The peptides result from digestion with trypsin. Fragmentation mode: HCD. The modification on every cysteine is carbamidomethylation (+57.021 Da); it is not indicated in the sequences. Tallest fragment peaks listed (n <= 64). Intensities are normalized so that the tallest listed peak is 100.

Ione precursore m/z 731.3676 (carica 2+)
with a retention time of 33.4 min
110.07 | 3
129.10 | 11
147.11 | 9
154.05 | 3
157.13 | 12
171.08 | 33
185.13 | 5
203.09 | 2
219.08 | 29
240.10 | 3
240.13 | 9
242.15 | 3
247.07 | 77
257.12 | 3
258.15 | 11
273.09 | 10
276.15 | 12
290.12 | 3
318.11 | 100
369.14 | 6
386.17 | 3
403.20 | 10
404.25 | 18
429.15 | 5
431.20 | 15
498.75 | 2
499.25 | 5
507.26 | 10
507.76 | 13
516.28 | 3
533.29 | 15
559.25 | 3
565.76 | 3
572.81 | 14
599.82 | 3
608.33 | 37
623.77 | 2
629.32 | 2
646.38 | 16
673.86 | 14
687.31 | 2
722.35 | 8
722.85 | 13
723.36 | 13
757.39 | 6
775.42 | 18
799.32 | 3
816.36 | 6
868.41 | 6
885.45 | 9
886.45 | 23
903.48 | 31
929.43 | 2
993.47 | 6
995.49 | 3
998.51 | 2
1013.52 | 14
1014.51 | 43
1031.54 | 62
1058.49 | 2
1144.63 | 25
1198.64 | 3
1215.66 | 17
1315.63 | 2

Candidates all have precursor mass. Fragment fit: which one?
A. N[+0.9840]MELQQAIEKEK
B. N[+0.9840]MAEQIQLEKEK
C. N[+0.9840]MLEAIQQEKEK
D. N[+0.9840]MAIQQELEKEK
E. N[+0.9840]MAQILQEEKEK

Pick D, N[+0.9840]MAIQQELEKEK.

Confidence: 0.99
Peaks accounted for: y1 (147.11) | y2 (276.15) | y3 (404.25) | y4 (533.29) | y5 (646.38) | y6 (775.42) | y7 (903.48) | y8 (1031.54) | y8++ (516.28) | y9 (1144.63) | y9++ (572.81) | y10 (1215.66) | y10++ (608.33) | y11++ (673.86) | b2 (247.07) | b3 (318.11) | b4 (431.20) | b5 (559.25) | b6 (687.31) | b7 (816.36) | b9 (1058.49) | b11 (1315.63) | y1-H2O (129.10) | y2-H2O (258.15) | y7-NH3 (886.45) | y8-H2O (1013.52) | y8-NH3 (1014.51) | y8-H2O++ (507.26) | y8-NH3++ (507.76) | y10-NH3 (1198.64) | y10-NH3++ (599.82) | b7-NH3 (799.32) | a2 (219.08) | a3 (290.12) | a4 (403.20) | precursor-H2O++ (722.35) | precursor-NH3++ (722.85) | int(AI-CO) (157.13) | int(AI) (185.13) | int(MA) (203.09) | int(IQ) (242.15) | int(QQ) (257.12) | int(QQE) (386.17) | int(IQQE) (499.25)